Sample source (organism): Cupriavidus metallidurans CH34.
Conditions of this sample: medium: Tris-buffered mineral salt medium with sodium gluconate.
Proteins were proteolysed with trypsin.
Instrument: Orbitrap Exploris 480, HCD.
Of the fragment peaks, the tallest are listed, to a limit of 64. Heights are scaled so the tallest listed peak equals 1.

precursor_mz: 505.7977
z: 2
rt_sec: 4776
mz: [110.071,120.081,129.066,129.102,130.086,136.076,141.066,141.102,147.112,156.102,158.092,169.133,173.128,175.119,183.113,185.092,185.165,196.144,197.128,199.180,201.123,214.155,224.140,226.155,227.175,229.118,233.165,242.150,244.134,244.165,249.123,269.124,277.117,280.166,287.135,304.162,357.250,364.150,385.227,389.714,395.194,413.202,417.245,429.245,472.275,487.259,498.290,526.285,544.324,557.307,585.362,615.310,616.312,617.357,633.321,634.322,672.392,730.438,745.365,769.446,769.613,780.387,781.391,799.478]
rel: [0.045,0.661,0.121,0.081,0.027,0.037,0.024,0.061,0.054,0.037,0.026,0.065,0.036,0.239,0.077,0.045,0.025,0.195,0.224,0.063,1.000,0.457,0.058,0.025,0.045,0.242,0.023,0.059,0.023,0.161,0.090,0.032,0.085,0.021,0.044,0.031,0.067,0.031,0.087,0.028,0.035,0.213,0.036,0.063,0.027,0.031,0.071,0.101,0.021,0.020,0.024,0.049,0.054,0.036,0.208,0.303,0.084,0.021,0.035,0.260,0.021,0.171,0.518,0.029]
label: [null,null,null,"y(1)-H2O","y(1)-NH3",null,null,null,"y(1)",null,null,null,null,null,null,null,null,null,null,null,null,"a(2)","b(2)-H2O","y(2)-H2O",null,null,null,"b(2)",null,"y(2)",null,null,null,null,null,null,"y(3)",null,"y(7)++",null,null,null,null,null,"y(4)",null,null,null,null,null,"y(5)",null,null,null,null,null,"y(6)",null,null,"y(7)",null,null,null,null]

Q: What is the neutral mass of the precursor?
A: Neutral mass: 1009.581 Da; formula: (m/z − 1.00728) × 2.

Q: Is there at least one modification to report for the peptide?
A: No, there is none to report.

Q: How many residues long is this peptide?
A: Number of residues: 9.

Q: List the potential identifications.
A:
1. QIPSLDLPK (0.99)